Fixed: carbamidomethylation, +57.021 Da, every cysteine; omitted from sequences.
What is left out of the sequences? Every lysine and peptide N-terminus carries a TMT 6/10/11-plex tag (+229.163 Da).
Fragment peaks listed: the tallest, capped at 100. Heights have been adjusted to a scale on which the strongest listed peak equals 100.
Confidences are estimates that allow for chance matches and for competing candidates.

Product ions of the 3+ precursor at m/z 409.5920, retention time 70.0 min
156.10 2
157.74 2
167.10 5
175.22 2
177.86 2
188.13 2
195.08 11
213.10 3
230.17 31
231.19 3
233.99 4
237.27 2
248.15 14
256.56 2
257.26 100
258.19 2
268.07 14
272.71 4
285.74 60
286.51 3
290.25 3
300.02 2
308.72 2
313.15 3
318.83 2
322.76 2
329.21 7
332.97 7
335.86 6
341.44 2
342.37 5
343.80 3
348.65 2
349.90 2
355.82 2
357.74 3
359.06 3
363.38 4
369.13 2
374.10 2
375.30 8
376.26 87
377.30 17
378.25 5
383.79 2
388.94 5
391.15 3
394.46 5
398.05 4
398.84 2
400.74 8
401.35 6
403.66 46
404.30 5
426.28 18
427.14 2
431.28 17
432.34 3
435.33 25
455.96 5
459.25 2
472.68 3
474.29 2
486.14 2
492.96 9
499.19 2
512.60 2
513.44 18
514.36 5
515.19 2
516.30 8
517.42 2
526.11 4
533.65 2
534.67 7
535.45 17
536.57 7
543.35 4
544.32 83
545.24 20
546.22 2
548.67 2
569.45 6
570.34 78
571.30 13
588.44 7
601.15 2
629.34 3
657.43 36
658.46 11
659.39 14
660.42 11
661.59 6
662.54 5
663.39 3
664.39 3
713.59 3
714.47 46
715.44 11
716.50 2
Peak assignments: 376.26 = y1 | 513.44 = y2 | 257.26 = y2++ | 570.34 = y3 | 285.74 = y3++ | 431.28 = b2 | 544.32 = b3 | 657.43 = b4 | 714.47 = b5 | 426.28 = b6++ | 516.30 = a3 | 403.66 = precursor-H2O+++ | 377.30 = y1 isotope | 432.34 = b2 isotope | 514.36 = y2 isotope | 545.24 = b3 isotope | 571.30 = y3 isotope | 658.46 = b4 isotope | 715.44 = b5 isotope
Best hit: SNLLGHK (confidence 99%)
Modifications: only the fixed ones | Calculated monoisotopic mass: 1225.7549 Da | Error: -0.6 ppm | Bond coverage: 5 of 6 | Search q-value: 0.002 | Source protein: Ubiquitin carboxyl-terminal hydrolase 8 (USP8, P40818) | Location: 817-823

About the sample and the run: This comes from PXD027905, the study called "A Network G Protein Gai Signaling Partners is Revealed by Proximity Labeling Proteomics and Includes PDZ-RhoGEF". Source organism: Homo sapiens. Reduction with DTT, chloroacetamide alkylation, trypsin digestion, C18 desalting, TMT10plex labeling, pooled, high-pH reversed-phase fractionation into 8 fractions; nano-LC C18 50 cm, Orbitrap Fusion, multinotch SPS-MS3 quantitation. The digestion used trypsin. The fragmentation method was CID, and the measurements were made on Orbitrap Fusion. Fragments were measured at unit resolution, so match them within 0.5 m/z.